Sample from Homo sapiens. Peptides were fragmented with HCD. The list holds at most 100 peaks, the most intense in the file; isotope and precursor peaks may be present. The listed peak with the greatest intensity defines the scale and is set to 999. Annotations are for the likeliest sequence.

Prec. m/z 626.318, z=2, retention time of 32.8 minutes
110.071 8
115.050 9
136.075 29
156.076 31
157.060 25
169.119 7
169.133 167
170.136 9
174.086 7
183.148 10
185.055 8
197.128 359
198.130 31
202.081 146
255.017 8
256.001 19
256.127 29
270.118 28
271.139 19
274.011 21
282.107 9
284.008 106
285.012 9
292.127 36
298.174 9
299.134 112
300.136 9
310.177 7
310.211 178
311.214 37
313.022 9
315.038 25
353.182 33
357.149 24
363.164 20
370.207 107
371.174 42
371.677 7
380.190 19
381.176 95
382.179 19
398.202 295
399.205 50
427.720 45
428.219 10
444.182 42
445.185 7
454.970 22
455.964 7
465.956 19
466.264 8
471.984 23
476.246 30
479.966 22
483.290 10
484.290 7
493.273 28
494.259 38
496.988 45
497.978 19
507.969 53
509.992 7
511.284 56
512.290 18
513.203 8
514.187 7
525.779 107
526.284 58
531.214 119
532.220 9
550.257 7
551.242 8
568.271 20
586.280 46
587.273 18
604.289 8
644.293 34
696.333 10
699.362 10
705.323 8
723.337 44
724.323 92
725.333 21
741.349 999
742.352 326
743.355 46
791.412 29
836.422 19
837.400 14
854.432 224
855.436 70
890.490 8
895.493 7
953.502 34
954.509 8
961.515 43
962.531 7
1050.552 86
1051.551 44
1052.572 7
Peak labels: y1 +H 156.076; y2 +N 270.118; y3 +S 357.149; y4 +S 444.182; y5 +S 531.214; y6 +I 644.293; y7 +P 741.349; y7(2+) 371.174; y8 +I 854.432; y8(2+) 427.720; y9 +V 953.502; y10 +P 1050.552; y10(2+) 525.779; b2 +SN 202.081; b3 +P 299.134; b4 +V 398.202; b5 +I 511.284; y5-H2O 513.203; y5-NH3 514.187; y7-H2O 723.337; y7-NH3 724.323; y8-H2O 836.422; y8-NH3 837.400; b2-NH3 185.055; b3-NH3 282.107; b4-H2O 380.190; b4-NH3 381.176; b5-H2O 493.273; b5-NH3 494.259; a2 174.086; a3 271.139; a4 370.207; a5 483.290; internal PV-CO 169.133; internal PV 197.128; internal PIS 298.174; internal PVI 310.211; internal PISSSN 586.280; imm(H) 110.071; internal PV-CO isotope 170.136; internal PV isotope 198.130; b3 isotope 300.136; internal PVI isotope 311.214; y7(2+) isotope 371.677; b4-NH3 isotope 382.179; b4 isotope 399.205; y8(2+) isotope 428.219; y4 isotope 445.185; b5 isotope 512.290; y10(2+) isotope 526.284; y5 isotope 532.220; y7 isotope 742.352; y7 2nd isotope 743.355; y8 isotope 855.436; y9 isotope 954.509; y10 isotope 1051.551
What it could be:
1. SNPVIPISSSNH [99%]
PTMs: none; Formula: C53H86N16O19; Monoisotopic mass: 1250.6255 Da